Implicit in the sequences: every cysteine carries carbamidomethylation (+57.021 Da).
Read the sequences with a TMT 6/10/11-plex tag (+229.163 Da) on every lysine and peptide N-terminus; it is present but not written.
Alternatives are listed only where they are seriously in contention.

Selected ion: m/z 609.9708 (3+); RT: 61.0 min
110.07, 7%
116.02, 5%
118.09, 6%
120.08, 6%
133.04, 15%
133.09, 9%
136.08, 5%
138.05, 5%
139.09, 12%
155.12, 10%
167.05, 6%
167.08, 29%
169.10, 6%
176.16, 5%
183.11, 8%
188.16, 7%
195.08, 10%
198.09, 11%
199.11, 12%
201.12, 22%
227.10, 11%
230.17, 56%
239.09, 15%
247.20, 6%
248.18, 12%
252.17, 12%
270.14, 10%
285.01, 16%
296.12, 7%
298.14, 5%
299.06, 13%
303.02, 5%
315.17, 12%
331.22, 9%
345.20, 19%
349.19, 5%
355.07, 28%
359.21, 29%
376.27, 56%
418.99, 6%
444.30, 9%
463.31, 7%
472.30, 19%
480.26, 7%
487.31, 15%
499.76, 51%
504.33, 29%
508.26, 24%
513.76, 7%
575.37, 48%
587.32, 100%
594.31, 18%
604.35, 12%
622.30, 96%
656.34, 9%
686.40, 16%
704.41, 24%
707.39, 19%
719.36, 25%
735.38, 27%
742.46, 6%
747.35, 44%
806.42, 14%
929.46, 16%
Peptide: EIDCLS(ph)PEAQK - near certain, 99%
Molecular formula: C69[13C]8H129N16[15N]2O28PS
Calculated mass: 1826.8891 Da
Share of listed intensity explained: 44%
Bonds covered: 8 of 10
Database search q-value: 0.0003
Taxon: Homo sapiens
Measured neutral mass: 1826.891 Da
Order not fixed by the main ion series: L5-P7
Peak identities:
587.32 → b3
376.27 → y1
230.17 → intact tag
575.37 → y3
747.35 → b4
504.33 → y2
359.21 → b1
719.36 → a4
704.41 → y4
472.30 → b2
686.40 → y4-H2O
929.46 → b6-H3PO4
133.04 → imm(C(cam))
487.31 → y2-NH3
331.22 → a1
444.30 → a2
298.14 → int. PEA

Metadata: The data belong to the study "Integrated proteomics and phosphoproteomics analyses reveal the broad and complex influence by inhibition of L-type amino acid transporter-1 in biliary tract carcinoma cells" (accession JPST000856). This one is from Homo sapiens. Experimental condition: strain: KKU-100; material: biliary tract cancer cells; extract: IMAC phosphopeptide enrichment. Digestion: trypsin. The spectra were recorded on Q Exactive.